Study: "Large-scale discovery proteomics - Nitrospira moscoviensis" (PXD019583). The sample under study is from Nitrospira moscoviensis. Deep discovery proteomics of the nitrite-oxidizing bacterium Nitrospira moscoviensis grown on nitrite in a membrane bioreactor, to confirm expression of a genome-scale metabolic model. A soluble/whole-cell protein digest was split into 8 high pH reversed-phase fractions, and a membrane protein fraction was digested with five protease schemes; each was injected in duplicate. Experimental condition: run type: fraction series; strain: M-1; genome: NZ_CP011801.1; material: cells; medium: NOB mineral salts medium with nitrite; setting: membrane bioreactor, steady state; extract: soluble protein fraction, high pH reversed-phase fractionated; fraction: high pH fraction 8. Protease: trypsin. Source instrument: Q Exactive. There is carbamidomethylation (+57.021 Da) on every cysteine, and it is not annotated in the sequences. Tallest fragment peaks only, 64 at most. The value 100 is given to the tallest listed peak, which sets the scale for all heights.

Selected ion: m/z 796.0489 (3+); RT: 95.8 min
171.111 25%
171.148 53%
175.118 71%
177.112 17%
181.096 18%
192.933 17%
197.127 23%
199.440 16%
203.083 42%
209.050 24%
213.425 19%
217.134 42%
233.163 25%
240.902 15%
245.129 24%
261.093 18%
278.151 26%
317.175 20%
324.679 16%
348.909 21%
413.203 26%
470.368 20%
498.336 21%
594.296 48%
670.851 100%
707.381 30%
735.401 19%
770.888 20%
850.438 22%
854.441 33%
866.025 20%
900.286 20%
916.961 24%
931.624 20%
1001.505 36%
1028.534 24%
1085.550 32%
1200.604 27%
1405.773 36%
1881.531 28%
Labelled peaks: 175.118 is y_1, 594.296 is y_5, 217.134 is a_2, 1001.505 is y_8, 854.441 is y_7, 707.381 is y_6, 1200.604 is y_10, 245.129 is b_2
Candidate: LMEEAAEGGVAQAQFFIGQAYR (90%)
PTMs: none; Molecular formula: C106H160N28O33S; Theoretical neutral mass: 2385.1423 Da; Explained intensity: 27%; Bonds covered: 7 of 21; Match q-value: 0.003; Source protein: Uncharacterized protein (NITMOv2_0793, A0A0K2G8E1); Position in protein: 206-227; Species: Nitrospira moscoviensis; Order taken from the database: L1-M2, E3-Q12, A13-Q14, G18-Y21